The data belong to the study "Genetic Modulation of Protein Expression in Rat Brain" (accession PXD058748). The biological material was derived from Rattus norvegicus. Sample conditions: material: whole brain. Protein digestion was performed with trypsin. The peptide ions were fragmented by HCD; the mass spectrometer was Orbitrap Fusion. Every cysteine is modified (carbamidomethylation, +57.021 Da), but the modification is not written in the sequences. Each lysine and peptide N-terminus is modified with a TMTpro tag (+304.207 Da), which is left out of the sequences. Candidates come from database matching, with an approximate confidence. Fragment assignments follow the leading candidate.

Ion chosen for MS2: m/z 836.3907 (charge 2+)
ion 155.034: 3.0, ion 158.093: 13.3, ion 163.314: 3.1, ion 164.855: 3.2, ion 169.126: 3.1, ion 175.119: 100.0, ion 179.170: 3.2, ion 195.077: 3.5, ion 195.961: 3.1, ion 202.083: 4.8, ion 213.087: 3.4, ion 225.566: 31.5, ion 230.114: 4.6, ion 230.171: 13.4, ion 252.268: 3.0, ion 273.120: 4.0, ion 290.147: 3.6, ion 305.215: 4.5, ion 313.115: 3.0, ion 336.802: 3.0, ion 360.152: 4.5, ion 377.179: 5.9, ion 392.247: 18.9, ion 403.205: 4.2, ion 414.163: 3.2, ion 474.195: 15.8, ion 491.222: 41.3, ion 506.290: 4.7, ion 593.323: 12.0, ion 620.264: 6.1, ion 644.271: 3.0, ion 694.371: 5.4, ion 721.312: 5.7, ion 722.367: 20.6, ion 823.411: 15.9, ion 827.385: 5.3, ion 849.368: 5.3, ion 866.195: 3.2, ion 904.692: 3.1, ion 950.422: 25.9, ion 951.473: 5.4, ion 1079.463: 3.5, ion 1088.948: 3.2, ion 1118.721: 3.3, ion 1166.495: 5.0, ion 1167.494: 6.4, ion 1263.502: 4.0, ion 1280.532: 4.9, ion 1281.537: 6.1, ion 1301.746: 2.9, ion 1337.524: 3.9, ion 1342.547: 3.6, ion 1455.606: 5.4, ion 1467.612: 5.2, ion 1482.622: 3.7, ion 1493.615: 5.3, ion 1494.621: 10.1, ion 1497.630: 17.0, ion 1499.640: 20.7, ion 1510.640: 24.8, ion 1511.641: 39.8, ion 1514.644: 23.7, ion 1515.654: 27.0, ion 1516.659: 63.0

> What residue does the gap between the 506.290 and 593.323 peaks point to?
Subtraction gives 87.033, which matches the residue mass of serine (S) (87.032).

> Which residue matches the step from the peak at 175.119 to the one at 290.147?
The step is 115.028; aspartate (D) has residue mass 115.027 and matches it.

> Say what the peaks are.
175.119 y1 +R
290.147 y2 +D
377.179 y3 +S
491.222 y4 +N
620.264 y5 +E
721.312 y6 +T
849.368 y7 +Q
950.422 y8 +T
1079.463 y9 +E
1166.495 y10 +S
1280.532 y11 +N
392.247 b1 +S
506.290 b2 +N
593.323 b3 +S
722.367 b4 +E
823.411 b5 +T
951.473 b6 +Q
158.093 y1-NH3
273.120 y2-NH3
360.152 y3-NH3
474.195 y4-NH3
1263.502 y11-NH3
694.371 a4
827.385 prec-H2O²⁺
202.083 NS internal
230.114 TQ internal
305.215 whole tag
1167.494 y10 13C
1281.537 y11 13C

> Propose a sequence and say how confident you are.
1) SNSETQTENSDR 0.99